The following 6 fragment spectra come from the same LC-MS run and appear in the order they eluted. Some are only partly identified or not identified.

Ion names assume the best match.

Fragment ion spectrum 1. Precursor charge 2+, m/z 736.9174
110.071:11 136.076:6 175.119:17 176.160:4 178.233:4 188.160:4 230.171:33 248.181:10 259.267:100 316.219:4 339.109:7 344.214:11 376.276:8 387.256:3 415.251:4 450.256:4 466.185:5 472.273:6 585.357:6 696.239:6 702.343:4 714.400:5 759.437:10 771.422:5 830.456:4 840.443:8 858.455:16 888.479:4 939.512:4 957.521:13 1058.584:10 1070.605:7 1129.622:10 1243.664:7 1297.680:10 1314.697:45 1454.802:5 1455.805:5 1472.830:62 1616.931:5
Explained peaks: 175.12 is y(1) +R, 759.44 is y(7), 888.48 is y(8) +E, 1058.58 is y(10) +GL, 1129.62 is y(11) +A, 344.21 is b(1) +(tmt)-N, 415.25 is b(2) +A, 472.27 is b(3) +G, 585.36 is b(4) +L, 714.40 is b(5) +E, 771.42 is b(6) +G, 858.46 is b(7) +S, 957.52 is b(8) +V, 1070.61 is b(9) +I, 840.44 is b(7)-18, 939.51 is b(8)-18, 316.22 is a(1), 387.26 is a(2), 830.46 is a(7), 1472.83 is precursor, 230.17 is tag ion
Likeliest peptide: (tmt)-NAGLEGSVIVER
Estimated confidence: 99%
Modified residues: a TMT 6/10/11-plex tag on the N-terminus
Theoretical neutral mass: 1471.8197 Da
Mass error: +0.3 ppm
Explained intensity: 49%
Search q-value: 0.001
From protein: Chaperonin GroEL (groEL, P28598)
Peptide ends: one end was not made by the enzyme

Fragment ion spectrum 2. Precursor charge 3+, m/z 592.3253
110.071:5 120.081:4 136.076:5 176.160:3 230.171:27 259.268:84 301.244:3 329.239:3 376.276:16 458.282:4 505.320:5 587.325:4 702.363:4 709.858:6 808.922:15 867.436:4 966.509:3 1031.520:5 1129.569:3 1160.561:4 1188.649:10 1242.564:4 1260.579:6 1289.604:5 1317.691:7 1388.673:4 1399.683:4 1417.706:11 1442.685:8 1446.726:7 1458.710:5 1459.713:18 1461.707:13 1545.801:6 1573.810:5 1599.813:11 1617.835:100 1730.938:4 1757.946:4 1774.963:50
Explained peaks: 376.28 is y(1) +K(tmt), 1188.65 is y(8), 1317.69 is y(9) +E, 1446.73 is y(10) +E, 329.24 is b(1) +(tmt)-V, 458.28 is b(2) +E, 587.33 is b(3) +E, 1399.68 is b(10), 301.24 is a(1), 1774.96 is precursor, 136.08 is imm Y, 230.17 is tag ion
Likeliest peptide: (tmt)-VEEGQTVYIEK(tmt) plus a sodium ion in place of a proton (+21.982 Da), site not determined
Estimated confidence: 30%

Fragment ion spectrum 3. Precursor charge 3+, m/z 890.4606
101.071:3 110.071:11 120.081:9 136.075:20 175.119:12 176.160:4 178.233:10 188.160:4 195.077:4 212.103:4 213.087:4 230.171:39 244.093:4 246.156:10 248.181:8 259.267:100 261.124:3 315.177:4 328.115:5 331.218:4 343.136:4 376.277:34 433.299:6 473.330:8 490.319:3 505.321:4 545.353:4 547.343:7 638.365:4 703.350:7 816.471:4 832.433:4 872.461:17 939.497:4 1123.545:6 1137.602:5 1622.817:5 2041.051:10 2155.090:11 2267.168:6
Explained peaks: 376.28 is y(1) +K(tmt), 490.32 is y(2) +N, 547.34 is y(3) +G, 545.35 is b(3) +(tmt)-LTT, 872.46 is b(6) +PDD, 832.43 is y(6)-18, 703.35 is y(11)-18^2+, 230.17 is tag ion
Likeliest peptide: (tmt)-LTTPDDLTSAEAIMESESGNK(tmt) with an M+2 precursor
Estimated confidence: 80%

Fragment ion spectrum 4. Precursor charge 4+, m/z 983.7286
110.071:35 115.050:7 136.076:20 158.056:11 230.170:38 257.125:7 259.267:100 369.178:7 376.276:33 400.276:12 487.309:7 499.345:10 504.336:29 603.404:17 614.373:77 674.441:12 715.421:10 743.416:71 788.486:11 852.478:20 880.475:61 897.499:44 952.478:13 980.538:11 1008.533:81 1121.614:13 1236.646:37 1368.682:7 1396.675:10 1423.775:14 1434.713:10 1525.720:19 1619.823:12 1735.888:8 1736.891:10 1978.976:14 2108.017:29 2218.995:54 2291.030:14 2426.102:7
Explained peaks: 376.28 is y(1) +K(tmt), 504.34 is y(2) +Q, 603.40 is y(3) +V, 674.44 is y(4) +A, 788.49 is y(5) +N, 1735.89 is y(13), 1978.98 is y(15) +QD, 2108.02 is y(16) +E, 400.28 is b(2) +(tmt)-GI, 499.35 is b(3) +V, 614.37 is b(4) +D, 743.42 is b(5) +E, 880.48 is b(6) +H, 1008.53 is b(7) +Q, 1121.61 is b(8) +I, 1236.65 is b(9) +D, 1396.68 is b(10) +C(cam), 1525.72 is b(11) +E, 487.31 is y(2)-17, 715.42 is a(5), 852.48 is a(6), 980.54 is a(7), 1368.68 is a(10), 110.07 is imm H, 136.08 is imm Y, 230.17 is tag ion, 1736.89 is y(13) M+1
Likeliest peptide: (tmt)-GIVDEHQIDC(cam)EWIEQDAYLYTANENAVQK(tmt) with a sodium ion in place of a proton (+21.982 Da); the site is not settled
Estimated confidence: 90%
From protein: Putative Rieske 2Fe-2S iron-sulfur protein YhfW (yhfW, O07622)

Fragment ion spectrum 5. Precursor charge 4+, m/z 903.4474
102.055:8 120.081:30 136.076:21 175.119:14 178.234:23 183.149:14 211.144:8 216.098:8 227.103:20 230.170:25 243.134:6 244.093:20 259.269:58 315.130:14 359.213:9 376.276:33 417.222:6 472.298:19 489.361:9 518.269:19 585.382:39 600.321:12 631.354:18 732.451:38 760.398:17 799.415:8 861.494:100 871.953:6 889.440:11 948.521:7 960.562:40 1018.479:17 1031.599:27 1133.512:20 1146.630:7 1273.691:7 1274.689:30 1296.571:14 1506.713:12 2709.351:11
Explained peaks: 175.12 is y(1) +R, 417.22 is y(3) +QN, 518.27 is y(4) +T, 631.35 is y(5) +L, 760.40 is y(6) +E, 889.44 is y(7) +E, 1018.48 is y(8) +E, 1133.51 is y(9) +D, 1296.57 is y(10) +Y, 1506.71 is y(12) +PL, 359.21 is b(1) +(tmt)-E, 472.30 is b(2) +L, 585.38 is b(3) +L, 732.45 is b(4) +F, 861.49 is b(5) +E, 960.56 is b(6) +V, 1031.60 is b(7) +A, 1146.63 is b(8) +N(deam), 1274.69 is b(9) +Q, 183.15 is int(PL-28), 211.14 is int(PL), 216.10 is int(NT), 227.10 is int(PE), 243.13 is int(LE), 244.09 is int(N(deam)Q), 315.13 is int(AN(deam)Q), 102.06 is imm E, 120.08 is imm F, 136.08 is imm Y, 230.17 is tag ion
Likeliest peptide: (tmt)-ELLFEVAN(deam)QLENTPEFPLYDEEELTQNR
Estimated confidence: 85%
Modified residues: a TMT 6/10/11-plex tag on the N-terminus and deamidation on N8
Theoretical neutral mass: 3609.7565 Da
Mass error: +1.1 ppm
Explained intensity: 79%
From protein: GTPase Obg (obg, P20964)

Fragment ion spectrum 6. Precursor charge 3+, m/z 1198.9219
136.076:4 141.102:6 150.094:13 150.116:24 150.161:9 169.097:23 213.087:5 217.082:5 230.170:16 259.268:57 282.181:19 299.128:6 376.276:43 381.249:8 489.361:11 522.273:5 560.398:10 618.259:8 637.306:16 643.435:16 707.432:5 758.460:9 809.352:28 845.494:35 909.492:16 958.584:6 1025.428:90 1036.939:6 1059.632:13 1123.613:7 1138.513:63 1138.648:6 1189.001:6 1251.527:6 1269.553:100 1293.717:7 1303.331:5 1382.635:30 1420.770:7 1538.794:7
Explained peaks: 376.28 is y(1) +K(tmt), 489.36 is y(2) +I, 560.40 is y(3) +A, 707.43 is y(4) +M(ox), 909.49 is y(6) +SD, 522.27 is b(2) +(tmt)-YE, 637.31 is b(3) +D, 809.35 is b(5) +GD, 1025.43 is b(7) +TD, 1138.51 is b(8) +L, 1269.55 is b(9) +M, 1382.64 is b(10) +I, 643.44 is y(4)-64, 758.46 is y(5)-64, 845.49 is y(6)-64, 958.58 is y(7)-64, 1059.63 is y(8)-64, 141.10 is int(PA-28), 169.10 is int(PA), 217.08 is int(DT), 282.18 is int(IPA), 381.25 is int(PAIV), 136.08 is imm Y, 230.17 is tag ion
Likeliest peptide: (tmt)-YEDGDTDLMIPAIVTDEEYATISDM(ox)AIK(tmt) with an M+1 precursor
Estimated confidence: 90%
Modified residues: a TMT 6/10/11-plex tag on the N-terminus, oxidation on M25 and a TMT 6/10/11-plex tag on K28
Theoretical neutral mass: 3592.7458 Da
Explained intensity: 76%
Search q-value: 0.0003

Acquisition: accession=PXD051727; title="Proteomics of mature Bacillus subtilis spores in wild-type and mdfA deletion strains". The sample comes from Bacillus subtilis PY79. Conditions of this sample: strain: PY79; material: mature spores; extract: high pH reversed-phase peptide fraction; fraction: 2. Peptides were produced with trypsin as the protease. Acquisition was done on Orbitrap Fusion.